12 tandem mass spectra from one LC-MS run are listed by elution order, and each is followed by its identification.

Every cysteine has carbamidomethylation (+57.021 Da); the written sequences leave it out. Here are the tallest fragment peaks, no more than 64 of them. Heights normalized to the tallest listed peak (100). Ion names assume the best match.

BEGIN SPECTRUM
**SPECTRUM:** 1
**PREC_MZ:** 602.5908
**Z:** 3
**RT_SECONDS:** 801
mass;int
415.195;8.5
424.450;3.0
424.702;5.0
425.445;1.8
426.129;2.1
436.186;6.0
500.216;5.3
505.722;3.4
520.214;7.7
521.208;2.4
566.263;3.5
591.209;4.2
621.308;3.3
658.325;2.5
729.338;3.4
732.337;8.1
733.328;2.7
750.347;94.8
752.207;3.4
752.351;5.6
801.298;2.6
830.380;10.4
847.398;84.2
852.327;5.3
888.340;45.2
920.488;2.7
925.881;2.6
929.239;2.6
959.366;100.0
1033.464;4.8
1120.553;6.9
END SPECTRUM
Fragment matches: 566.26 = y4 | 750.35 = y6 | 847.40 = y7 | 1033.46 = y9 | 888.34 = b9 | 732.34 = y6-18 | 415.20 = y7-18^2+ | 521.21 = b6-18
Top candidate: TGHGADFSDAPPSYNNR [90%]
Explained intensity: 57%; Cleavages seen: 5 of 16; Protein's organism: Periconia digitata; Neutral mass: 1804.751 Da

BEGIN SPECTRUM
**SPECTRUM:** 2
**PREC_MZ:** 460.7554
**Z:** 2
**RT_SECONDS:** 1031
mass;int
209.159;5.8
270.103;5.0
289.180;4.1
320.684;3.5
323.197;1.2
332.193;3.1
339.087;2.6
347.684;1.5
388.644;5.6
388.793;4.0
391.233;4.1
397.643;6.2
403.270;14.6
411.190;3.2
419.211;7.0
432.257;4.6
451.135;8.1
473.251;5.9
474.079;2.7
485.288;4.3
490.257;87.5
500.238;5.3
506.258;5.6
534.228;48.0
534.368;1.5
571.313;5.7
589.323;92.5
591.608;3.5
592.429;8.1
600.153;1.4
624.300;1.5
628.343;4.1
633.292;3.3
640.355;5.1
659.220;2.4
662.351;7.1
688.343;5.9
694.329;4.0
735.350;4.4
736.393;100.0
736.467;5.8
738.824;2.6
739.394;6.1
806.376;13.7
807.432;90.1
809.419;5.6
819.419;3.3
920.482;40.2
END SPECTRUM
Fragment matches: 490.26 = y6 | 589.32 = y7 | 736.39 = y8 | 807.43 = y9 | 332.19 = b3 | 571.31 = y7-18
Top candidate: IAFVATGGGK [85%] / something else [15%]
Explained intensity: 57%; Cleavages seen: 4 of 9; Protein's organism: Periconia digitata; Neutral mass: 919.496 Da

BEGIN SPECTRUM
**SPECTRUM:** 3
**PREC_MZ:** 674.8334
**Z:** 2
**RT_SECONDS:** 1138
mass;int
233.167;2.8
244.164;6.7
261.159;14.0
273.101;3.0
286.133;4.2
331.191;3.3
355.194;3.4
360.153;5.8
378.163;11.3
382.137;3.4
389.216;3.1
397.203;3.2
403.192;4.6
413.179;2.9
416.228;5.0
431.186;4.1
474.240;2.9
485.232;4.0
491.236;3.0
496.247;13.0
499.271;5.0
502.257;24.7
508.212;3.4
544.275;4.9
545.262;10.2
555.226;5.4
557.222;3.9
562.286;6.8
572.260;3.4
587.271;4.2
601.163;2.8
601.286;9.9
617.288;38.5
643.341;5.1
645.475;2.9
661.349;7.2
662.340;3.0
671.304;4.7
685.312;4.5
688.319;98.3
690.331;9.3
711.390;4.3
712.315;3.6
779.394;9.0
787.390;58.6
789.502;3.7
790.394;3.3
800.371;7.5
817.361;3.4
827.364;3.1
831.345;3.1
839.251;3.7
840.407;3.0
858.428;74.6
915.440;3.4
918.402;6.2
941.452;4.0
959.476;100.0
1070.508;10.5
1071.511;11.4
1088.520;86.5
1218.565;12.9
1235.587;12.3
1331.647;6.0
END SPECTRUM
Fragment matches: 244.16 = y2 | 331.19 = y3 | 502.26 = y5 | 617.29 = y6 | 688.32 = y7 | 787.39 = y8 | 858.43 = y9 | 959.48 = y10 | 1088.52 = y11 | 1235.59 = y12 | 261.16 = b2 | 562.29 = b5 | 661.35 = b6 | 485.23 = y5-17 | 671.30 = y7-17 | 840.41 = y9-18 | 941.45 = y10-18 | 1070.51 = y11-18 | 1218.57 = y12-17 | 544.28 = b5-18 | 643.34 = b6-18 | 233.17 = a2 | 360.15 = int. FET-18 | 378.16 = int. FET | 1071.51 = y11-18 M+1
Top candidate: IFETAVADNGSPK [99%]
Explained intensity: 77%; Cleavages seen: 10 of 12; Protein's organism: Periconia digitata; Neutral mass: 1347.652 Da

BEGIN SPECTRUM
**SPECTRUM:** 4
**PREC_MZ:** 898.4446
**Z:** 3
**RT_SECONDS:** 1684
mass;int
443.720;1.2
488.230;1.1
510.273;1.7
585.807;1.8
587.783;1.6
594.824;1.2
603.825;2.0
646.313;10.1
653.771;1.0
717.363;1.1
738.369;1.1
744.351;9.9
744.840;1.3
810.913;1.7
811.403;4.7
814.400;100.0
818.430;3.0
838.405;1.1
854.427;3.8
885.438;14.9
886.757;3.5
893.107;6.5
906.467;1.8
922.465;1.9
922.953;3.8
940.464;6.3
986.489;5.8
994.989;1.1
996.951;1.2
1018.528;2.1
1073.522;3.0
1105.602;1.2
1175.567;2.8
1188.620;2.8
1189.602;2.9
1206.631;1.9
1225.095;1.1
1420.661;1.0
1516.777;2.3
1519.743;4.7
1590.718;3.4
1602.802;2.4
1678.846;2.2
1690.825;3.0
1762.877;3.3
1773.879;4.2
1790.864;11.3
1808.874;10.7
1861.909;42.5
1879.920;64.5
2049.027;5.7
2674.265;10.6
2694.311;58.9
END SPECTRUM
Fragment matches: 646.31 = y6 | 717.36 = y7 | 814.40 = y8 | 885.44 = y9 | 986.49 = y10 | 1073.52 = y11 | 587.78 = y12^2+ | 744.35 = y15^2+ | 838.41 = y17^2+ | 994.99 = y20^2+ | 818.43 = b7 | 1105.60 = b10 | 1206.63 = b11 | 603.83 = b11^2+ | 1519.74 = b14 | 810.91 = b15^2+ | 854.43 = b16^2+ | 1808.87 = b17 | 1879.92 = b18 | 940.46 = b18^2+ | 1175.57 = y23-18^2+ | 1188.62 = b11-18 | 594.82 = b11-18^2+ | 1602.80 = b15-18 | 1790.86 = b17-18 | 1861.91 = b18-18
Top candidate: VPELHEISLSTPSETSTAPAPTSDAR [90%]
Explained intensity: 70%; Cleavages seen: 12 of 25; Protein's organism: Periconia digitata; Neutral mass: 2692.312 Da

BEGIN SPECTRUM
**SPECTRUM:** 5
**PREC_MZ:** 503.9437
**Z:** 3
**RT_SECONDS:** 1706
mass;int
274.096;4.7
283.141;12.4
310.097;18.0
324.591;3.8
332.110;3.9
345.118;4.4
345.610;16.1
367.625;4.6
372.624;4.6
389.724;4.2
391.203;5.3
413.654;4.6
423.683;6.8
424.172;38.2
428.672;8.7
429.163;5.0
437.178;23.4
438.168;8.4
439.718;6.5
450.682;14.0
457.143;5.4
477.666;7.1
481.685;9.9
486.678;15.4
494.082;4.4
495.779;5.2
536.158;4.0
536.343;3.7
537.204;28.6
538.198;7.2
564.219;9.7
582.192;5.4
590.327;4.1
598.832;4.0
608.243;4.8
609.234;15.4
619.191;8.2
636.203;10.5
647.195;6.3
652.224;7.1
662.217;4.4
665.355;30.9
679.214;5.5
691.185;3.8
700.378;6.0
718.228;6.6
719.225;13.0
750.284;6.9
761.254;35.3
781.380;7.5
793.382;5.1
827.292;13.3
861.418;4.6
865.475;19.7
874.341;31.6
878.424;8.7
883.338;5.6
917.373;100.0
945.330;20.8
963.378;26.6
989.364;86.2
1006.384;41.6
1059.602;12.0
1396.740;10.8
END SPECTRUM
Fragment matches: 536.34 = y4 | 1059.60 = y9 | 598.83 = y10^2+ | 1396.74 = y12 | 590.33 = y10-17^2+
Top candidate: IAEHPPTLDIYIK [90%]
Explained intensity: 4%; Cleavages seen: 4 of 12; Protein's organism: Periconia digitata; Neutral mass: 1508.809 Da

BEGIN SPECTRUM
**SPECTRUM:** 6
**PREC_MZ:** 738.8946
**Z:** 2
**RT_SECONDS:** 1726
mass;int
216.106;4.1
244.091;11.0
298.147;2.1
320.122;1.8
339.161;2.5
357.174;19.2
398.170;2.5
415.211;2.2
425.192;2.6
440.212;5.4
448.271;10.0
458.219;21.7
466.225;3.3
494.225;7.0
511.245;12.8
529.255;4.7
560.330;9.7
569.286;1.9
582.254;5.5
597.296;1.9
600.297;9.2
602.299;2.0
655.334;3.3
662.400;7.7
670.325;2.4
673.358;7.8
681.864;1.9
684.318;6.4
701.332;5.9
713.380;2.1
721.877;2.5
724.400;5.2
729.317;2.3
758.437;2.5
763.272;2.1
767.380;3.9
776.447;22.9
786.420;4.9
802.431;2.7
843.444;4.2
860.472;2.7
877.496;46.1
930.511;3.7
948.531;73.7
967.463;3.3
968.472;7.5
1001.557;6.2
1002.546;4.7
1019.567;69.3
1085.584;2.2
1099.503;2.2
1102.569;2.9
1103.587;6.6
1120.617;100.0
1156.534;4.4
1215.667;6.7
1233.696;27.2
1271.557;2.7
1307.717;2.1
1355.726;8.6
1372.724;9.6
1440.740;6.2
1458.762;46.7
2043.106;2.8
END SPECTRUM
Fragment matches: 448.27 = y4 | 662.40 = y6 | 776.45 = y7 | 877.50 = y8 | 948.53 = y9 | 1019.57 = y10 | 1120.62 = y11 | 1233.70 = y12 | 681.86 = y13^2+ | 244.09 = b2 | 357.17 = b3 | 458.22 = b4 | 529.26 = b5 | 600.30 = b6 | 701.33 = b7 | 758.44 = y7-18 | 860.47 = y8-17 | 930.51 = y9-18 | 1001.56 = y10-18 | 1002.55 = y10-17 | 1103.59 = y11-17 | 1215.67 = y12-18 | 673.36 = y13-17^2+ | 339.16 = b3-18 | 440.21 = b4-18 | 511.25 = b5-18 | 684.32 = b7-17 | 1099.50 = b11-17
Top candidate: NELTAATNTISTLK [99%]
Explained intensity: 73%; Cleavages seen: 9 of 13; Protein's organism: Periconia digitata; Neutral mass: 1475.775 Da

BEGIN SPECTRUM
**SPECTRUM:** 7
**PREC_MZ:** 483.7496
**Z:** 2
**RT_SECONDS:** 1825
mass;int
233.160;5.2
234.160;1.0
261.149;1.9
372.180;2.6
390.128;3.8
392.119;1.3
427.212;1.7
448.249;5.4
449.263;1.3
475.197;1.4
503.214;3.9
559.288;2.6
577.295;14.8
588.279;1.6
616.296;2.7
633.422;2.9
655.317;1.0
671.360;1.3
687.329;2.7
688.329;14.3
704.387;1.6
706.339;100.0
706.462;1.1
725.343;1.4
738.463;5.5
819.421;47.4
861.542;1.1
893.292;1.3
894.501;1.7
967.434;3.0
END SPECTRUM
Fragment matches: 577.30 = y5 | 706.34 = y6 | 819.42 = y7 | 559.29 = y5-18 | 688.33 = y6-18 | 503.21 = int. LEEM
Top candidate: FLEEMLGK [90%]
Explained intensity: 77%; Cleavages seen: 3 of 7; Protein's organism: Periconia digitata; Neutral mass: 965.485 Da

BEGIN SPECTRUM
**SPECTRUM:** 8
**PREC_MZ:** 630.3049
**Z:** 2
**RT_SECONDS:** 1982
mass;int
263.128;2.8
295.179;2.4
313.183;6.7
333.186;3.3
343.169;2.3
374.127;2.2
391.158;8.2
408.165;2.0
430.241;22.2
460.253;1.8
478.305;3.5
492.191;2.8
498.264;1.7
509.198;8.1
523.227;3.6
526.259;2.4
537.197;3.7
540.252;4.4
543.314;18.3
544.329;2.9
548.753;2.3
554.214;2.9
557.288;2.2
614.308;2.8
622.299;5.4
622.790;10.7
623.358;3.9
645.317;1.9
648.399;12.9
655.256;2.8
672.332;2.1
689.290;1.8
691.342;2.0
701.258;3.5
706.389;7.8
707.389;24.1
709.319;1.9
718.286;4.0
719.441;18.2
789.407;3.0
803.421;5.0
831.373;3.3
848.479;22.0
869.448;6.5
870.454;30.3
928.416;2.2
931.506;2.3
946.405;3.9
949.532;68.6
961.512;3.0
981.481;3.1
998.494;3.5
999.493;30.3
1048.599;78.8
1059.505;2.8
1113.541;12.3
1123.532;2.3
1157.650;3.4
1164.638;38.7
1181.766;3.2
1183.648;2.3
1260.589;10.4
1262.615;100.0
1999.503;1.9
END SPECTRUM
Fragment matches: 333.19 = y2 | 430.24 = y3 | 543.31 = y4 | 706.39 = y5 | 869.45 = y6 | 998.49 = y7 | 391.16 = b3 | 554.21 = b4 | 981.48 = y7-17 | 374.13 = b3-17 | 537.20 = b4-17
Top candidate: FNEYYLPWK [90%]
Explained intensity: 12%; Cleavages seen: 6 of 8; Protein's organism: Periconia digitata; Neutral mass: 1258.595 Da

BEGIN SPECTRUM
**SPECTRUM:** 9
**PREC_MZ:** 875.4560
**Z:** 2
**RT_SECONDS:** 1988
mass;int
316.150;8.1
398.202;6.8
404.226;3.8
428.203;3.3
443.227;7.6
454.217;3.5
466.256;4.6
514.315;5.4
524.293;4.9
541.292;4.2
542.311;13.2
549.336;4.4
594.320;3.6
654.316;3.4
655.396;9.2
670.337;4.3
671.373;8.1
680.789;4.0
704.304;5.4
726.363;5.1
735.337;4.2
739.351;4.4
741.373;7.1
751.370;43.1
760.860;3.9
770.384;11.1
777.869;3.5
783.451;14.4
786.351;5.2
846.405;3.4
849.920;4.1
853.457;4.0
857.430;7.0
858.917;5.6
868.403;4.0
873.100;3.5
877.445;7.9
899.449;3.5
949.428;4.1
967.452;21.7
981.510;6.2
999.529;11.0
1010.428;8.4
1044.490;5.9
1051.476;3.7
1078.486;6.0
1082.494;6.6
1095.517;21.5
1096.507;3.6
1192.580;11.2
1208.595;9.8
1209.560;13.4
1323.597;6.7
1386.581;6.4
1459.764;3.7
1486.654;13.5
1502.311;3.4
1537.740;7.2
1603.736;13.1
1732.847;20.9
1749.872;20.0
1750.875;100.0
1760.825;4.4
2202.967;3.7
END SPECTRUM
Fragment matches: 466.26 = y4 | 654.32 = y6 | 751.37 = y7 | 967.45 = y9 | 1095.52 = y10 | 1208.60 = y11 | 1537.74 = y14 | 542.31 = b5 | 655.40 = b6 | 783.45 = b7 | 999.53 = b9 | 949.43 = y9-18 | 1078.49 = y10-17 | 760.86 = y14-17^2+ | 524.29 = b5-18 | 853.46 = b8-17 | 981.51 = b9-18 | 514.32 = a5
Top candidate: IVSEILQSEPGMTFAK [90%]
Explained intensity: 33%; Cleavages seen: 7 of 15; Protein's organism: Periconia digitata; Neutral mass: 1748.897 Da

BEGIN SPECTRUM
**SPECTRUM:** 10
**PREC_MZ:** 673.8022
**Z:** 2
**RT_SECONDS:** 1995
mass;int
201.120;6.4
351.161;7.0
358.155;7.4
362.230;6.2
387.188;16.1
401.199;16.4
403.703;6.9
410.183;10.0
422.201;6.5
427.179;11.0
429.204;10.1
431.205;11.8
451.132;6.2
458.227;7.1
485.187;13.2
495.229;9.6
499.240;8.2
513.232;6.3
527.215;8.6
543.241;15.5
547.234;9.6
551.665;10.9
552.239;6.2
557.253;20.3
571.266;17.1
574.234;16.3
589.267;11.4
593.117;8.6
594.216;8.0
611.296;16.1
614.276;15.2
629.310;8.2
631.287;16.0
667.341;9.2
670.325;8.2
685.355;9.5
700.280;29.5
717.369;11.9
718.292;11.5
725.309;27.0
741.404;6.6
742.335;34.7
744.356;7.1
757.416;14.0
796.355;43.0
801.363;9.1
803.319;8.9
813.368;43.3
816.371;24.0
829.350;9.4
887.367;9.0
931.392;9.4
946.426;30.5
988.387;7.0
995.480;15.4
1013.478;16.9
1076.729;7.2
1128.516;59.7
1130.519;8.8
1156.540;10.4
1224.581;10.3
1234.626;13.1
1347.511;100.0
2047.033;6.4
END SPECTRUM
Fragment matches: 589.27 = y6 | 718.29 = y7 | 401.20 = b4 | 629.31 = b6 | 946.43 = b9 | 1156.54 = b11 | 700.28 = y7-18 | 611.30 = b6-18
Top candidate: ALSEEVEGMPLGD [90%]
Explained intensity: 14%; Cleavages seen: 5 of 12; Protein's organism: Periconia digitata; Neutral mass: 1345.590 Da

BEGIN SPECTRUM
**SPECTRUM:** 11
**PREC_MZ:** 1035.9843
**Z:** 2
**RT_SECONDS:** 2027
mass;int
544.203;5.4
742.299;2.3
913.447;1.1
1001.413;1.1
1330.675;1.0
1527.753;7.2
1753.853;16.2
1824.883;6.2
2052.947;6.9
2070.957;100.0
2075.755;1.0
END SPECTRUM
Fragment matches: 1527.75 = y13 | 1753.85 = y15 | 1824.88 = y16 | 544.20 = b5 | 742.30 = b7 | 1001.41 = b10 | 2070.96 = precursor
Top candidate: MDAPEPTGTTLYEDIYVR [90%]
Explained intensity: 93%; Cleavages seen: 5 of 17; Protein's organism: Periconia digitata; Neutral mass: 2069.954 Da

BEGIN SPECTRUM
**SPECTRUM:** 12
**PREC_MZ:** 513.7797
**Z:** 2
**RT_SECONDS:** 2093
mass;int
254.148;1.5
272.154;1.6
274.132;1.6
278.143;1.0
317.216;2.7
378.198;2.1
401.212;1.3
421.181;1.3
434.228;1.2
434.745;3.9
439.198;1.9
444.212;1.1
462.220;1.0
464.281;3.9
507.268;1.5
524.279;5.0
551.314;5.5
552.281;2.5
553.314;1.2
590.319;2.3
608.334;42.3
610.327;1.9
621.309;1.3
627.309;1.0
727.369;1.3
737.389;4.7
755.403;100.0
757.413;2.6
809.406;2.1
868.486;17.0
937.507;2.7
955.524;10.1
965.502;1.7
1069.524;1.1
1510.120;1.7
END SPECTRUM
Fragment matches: 317.22 = y3 | 464.28 = y4 | 551.31 = y5 | 608.33 = y6 | 755.40 = y7 | 868.49 = y8 | 434.75 = y8^2+ | 955.52 = y9 | 590.32 = y6-18 | 737.39 = y7-18 | 937.51 = y9-18 | 254.15 = b3-18 | 401.21 = b4-18
Top candidate: ASIFGSFLGK [99%]
Explained intensity: 84%; Cleavages seen: 7 of 9; Protein's organism: Periconia digitata; Neutral mass: 1025.545 Da

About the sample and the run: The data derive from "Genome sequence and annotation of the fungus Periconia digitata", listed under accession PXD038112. In terms of species, the sample is from Periconia digitata. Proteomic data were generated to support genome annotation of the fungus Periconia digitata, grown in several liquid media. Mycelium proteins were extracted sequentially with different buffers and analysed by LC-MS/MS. Recorded for this sample: strain: Y3 (CNCM I-4278); material: mycelium. Proteolytic enzyme: trypsin. The instrument used was timsTOF Pro.